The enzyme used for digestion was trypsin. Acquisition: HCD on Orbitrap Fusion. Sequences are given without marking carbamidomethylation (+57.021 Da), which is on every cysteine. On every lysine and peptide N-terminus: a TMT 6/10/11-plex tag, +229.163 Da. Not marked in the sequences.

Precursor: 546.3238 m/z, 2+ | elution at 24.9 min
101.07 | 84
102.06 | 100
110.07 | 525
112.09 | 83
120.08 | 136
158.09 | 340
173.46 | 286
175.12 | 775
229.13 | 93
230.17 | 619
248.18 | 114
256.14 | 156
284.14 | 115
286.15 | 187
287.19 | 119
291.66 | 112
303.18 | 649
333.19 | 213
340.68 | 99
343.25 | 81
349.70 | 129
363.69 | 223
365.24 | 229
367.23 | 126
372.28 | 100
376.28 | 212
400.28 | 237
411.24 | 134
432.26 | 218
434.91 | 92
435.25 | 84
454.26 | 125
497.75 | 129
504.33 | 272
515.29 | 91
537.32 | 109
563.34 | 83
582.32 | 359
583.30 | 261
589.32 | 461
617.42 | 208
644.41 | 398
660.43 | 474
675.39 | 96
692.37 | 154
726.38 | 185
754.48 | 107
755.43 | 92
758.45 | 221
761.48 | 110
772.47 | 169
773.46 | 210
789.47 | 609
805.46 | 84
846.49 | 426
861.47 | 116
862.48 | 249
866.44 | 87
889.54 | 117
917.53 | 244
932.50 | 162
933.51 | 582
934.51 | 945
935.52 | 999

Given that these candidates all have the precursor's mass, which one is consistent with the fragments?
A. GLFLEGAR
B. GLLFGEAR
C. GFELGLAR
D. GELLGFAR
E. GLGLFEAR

A: GLFLEGAR.

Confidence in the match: highly likely
Fragment assignments:
imm E 102.06
imm R-NH3 112.09
imm F 120.08
y1-NH3 158.09
y1 175.12
y2-NH3 229.13
whole tag 230.17
y3-NH3 286.15
b1 287.19
y3 303.18
a2 372.28
b2 400.28
precursor-H2O++ 537.32
b4 660.43
y6 692.37
a5 761.48
b5 789.47
y7 805.46
b6 846.49
a7 889.54
b7 917.53